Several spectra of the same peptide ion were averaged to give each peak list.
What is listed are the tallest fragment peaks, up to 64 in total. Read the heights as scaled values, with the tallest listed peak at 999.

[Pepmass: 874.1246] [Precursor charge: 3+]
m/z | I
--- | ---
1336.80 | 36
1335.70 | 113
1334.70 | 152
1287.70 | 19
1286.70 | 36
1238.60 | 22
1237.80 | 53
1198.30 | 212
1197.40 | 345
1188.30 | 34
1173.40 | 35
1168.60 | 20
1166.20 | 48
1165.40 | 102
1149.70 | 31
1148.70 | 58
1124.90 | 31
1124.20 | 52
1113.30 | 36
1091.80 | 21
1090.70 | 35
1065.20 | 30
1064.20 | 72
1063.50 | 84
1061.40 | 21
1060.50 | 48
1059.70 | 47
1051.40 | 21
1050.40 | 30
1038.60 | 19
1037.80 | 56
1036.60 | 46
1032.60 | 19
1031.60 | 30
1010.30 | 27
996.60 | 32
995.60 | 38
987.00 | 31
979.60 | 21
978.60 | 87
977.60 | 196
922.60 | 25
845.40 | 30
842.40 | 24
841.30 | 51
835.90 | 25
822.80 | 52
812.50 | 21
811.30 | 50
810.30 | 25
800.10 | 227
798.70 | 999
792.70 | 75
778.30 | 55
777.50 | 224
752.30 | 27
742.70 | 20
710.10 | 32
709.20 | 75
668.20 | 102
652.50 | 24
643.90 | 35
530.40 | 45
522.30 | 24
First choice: VKPAVHQM[+15.9949]ELHPFLPQTEFVEK, very strong
Calculated monoisotopic mass: 2619.3519 Da | Explained intensity: 51% | Bonds covered: 9 of 21 | Residues whose order the peaks leave open: V1-K2, H6-E9, L10-H11, P12-F13, P15-E18, F19-K22
Fragment ions:
- 522.30: y4
- 643.90: b11++
- 668.20: y11++
- 798.70: y20+++
- 977.60: y8
- 978.60: y8 iso1
- 1036.60: b9
- 1063.50: y17++
- 1090.70: y9
- 1091.80: y9 iso1
- 1113.30: y18++
- 1148.70: y19++
- 1197.40: y20++
- 1286.70: b11
- 1287.70: b11 iso1
- 1334.70: y11
- 1335.70: y11 iso1

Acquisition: Biological source: Schizosaccharomyces pombe. Peptides were fragmented with CID. Fragment m/z values are accurate only to about 0.5.